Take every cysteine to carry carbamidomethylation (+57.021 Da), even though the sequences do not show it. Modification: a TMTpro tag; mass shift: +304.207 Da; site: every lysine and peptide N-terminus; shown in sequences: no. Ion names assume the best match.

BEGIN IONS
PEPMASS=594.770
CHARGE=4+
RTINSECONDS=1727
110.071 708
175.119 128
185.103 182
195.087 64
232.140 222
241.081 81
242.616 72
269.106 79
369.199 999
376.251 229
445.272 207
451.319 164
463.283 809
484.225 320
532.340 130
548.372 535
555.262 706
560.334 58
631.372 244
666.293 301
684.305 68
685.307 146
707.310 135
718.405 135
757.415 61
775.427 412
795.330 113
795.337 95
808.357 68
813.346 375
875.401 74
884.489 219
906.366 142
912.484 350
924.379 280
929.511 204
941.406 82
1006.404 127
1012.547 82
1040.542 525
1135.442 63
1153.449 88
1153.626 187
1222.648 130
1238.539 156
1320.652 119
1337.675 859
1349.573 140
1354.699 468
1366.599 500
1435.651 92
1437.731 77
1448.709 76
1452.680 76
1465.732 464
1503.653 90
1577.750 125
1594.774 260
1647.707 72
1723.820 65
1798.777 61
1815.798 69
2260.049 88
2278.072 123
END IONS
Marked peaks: y1+ +R at 175.119, y2+ +G at 232.140, y3+ +H at 369.199, y3++ at 185.103, y4+ +D at 484.225, y4++ at 242.616, y5+ +A at 555.262, y6+ +E at 684.305, y7+ +E at 813.346, y8+ +Q at 941.406, b1+ +A at 376.251, b2+ +S at 463.283, b3+ +P at 560.334, b4+ +A at 631.372, b5+ +S at 718.405, b6+ +G at 775.427, b7+ +H at 912.484, b8+ +Q at 1040.542, b9+ +L at 1153.626, b11+ +S[Phospho]D at 1435.651, y6-H2O+ at 666.293, y7-H2O+ at 795.337, y8-NH3+ at 924.379, y11-H3PO4+ at 1238.539, y12-H3PO4+ at 1366.599, y13-H3PO4+ at 1503.653, y15-H3PO4+ at 1647.707, y17-H3PO4+ at 1815.798, b2-H2O+ at 445.272, b6-H2O+ at 757.415, b10-H3PO4+ at 1222.648, b11-H3PO4+ at 1337.675, b12-H3PO4+ at 1465.732, b13-H3PO4+ at 1594.774, b14-H3PO4+ at 1723.820, a3+ at 532.340, a7+ at 884.489, a8+ at 1012.547, int GH at 195.087, imm. H at 110.071
Suggested sequence: ASPASGHQLS[Phospho]DQEEADHGR
Certainty: 99%
Modifications: phosphorylation on S10
Chemical formula: C87[13C]7H148N29[15N]2O39P
Calculated mass: 2375.0464 Da
Backbone bonds with an ion: 17 of 18
Measured neutral mass: 2375.051 Da

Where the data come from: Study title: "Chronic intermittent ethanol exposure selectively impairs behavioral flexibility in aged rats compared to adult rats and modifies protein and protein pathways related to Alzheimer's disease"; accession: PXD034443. The sample material stems from Rattus norvegicus. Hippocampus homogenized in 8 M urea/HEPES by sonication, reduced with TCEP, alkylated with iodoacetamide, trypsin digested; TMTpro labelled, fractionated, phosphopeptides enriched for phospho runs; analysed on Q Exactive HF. Experimental condition: material: hippocampus; time: young adult (8 weeks old at start); extract: phosphopeptide enrichment; tmt mix: ethanol gavage and water gavage rats; fraction: 3. Digestion: trypsin. The instrument was Q Exactive HF.